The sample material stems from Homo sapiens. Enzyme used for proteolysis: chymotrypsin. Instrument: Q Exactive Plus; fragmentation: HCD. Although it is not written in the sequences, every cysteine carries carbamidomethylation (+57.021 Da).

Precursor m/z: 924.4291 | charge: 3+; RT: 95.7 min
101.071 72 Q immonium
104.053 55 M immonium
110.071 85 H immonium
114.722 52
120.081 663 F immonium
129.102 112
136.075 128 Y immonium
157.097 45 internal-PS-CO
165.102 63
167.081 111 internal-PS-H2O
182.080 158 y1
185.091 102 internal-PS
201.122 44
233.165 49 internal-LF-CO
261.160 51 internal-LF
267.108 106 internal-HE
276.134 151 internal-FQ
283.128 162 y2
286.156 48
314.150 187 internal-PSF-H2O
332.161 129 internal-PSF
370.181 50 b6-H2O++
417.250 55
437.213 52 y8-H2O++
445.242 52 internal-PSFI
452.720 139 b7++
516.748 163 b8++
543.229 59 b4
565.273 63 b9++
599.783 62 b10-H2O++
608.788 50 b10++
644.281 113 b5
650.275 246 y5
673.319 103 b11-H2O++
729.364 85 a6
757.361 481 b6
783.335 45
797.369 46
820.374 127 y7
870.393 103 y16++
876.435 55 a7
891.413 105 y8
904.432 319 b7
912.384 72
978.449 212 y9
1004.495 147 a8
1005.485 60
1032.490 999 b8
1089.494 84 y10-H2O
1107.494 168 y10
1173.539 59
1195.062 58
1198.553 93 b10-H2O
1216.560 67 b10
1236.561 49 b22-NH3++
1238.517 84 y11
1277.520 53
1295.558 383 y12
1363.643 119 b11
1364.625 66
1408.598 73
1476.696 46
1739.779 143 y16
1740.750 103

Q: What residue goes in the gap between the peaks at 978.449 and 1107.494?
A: Here the gap is 129.045, a match for glutamate (E) with its residue mass of 129.043.

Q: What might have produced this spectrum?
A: RCPETLFQPSFIGMESAGIHETTY, confident

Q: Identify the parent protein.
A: Actin, alpha skeletal muscle (ACTA1, P68133), residues 258 to 281; number of other genes with the same peptide: 3.

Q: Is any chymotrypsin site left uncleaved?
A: 3 (after L6, F7 and F11).